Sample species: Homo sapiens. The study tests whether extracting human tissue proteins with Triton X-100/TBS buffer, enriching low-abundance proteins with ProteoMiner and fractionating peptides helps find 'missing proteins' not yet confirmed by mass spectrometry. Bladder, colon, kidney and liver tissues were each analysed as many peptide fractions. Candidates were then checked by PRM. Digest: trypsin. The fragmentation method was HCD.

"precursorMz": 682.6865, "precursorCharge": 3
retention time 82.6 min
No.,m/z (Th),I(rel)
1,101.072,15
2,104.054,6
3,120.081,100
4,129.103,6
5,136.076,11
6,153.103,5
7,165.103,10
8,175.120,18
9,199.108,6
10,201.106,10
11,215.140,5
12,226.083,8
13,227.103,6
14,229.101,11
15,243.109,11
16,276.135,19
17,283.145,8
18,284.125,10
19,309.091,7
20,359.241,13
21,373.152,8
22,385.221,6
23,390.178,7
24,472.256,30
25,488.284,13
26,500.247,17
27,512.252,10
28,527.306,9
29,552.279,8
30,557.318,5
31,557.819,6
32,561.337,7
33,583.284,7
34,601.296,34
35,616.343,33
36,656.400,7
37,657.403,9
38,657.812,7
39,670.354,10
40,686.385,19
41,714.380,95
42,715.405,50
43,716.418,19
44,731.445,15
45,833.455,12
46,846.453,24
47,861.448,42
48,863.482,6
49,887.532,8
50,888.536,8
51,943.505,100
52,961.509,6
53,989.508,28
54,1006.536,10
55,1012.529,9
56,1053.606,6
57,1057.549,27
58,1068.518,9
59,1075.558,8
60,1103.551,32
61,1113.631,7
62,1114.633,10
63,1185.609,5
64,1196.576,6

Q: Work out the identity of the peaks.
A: y1+ (175.120), y3+ (359.241), y4+ (488.284), y5+ (616.343), y6+ (715.405), y7+ (846.453), y8+ (943.505), y8++ (472.256), y9+ (1057.549), y10+ (1185.609), b3+ (385.221), b4+ (500.247), b5+ (601.296), b6+ (714.380), b7+ (861.448), b8+ (989.508), b9+ (1103.551), b9++ (552.279), b5-H2O+ (583.284), b11-NH3++ (657.812), a6+ (686.385), a7+ (833.455), a8+ (961.509), a9+ (1075.558), int(PM-CO) (201.106), int(TI) (215.140), int(PM) (229.101), int(QN) (243.109), int(FQ) (276.135), int(FQN) (390.178), immonium Q (101.072), immonium M (104.054), immonium F (120.081)

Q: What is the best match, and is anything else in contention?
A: {"RIDDTIFQNPMVQEAIR": "99%"}

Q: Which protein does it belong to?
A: E3 ubiquitin-protein ligase XIAP (XIAP, P98170), residues 365 to 381.